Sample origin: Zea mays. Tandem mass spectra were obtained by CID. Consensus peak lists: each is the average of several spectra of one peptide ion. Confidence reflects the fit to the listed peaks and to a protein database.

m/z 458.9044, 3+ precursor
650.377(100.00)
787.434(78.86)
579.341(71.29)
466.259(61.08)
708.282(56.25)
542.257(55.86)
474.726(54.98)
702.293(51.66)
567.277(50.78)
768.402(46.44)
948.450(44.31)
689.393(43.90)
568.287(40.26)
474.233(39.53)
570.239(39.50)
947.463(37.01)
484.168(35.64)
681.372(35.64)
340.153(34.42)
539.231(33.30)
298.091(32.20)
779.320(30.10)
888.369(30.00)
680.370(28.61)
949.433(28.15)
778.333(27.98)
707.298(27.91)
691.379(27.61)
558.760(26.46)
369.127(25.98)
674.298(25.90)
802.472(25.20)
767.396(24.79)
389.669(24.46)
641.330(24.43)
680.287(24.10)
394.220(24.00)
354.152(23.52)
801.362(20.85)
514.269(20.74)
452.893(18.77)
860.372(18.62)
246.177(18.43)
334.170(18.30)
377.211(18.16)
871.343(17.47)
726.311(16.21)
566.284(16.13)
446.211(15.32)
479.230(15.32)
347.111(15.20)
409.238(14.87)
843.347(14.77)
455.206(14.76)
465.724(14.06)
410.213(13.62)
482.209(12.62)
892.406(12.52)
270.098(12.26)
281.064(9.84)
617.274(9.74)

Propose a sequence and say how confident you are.
QLWC(cam)HALGYVK
P(correct): 99%

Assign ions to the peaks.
{"246.18": "y2", "270.10": "internal-C(cam)H-CO", "298.09": "internal-C(cam)H", "334.17": "internal-LGY", "347.11": "internal-WC(cam)", "354.15": "b5-H2O++", "369.13": "internal-C(cam)HA", "389.67": "b6-H2O++", "394.22": "y7++", "409.24": "y3", "410.21": "b3-H2O", "446.21": "b7-H2O++", "452.89": "parent-H2O+++", "465.72": "y8-NH3++", "466.26": "y4", "474.23": "y8++", "474.73": "b8-H2O++", "482.21": "internal-C(cam)HAL", "484.17": "internal-WC(cam)H", "558.76": "y9-NH3++", "567.28": "y9++", "570.24": "b4-H2O", "579.34": "y5", "650.38": "y6", "707.30": "b5-H2O", "708.28": "b5-NH3", "778.33": "b6-H2O", "779.32": "b6-NH3", "787.43": "y7", "892.41": "b7-NH3", "947.46": "y8"}

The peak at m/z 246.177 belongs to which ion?
The peak at m/z 246.177 belongs to y2, i.e. the last 2 residues (VK), charge 1+.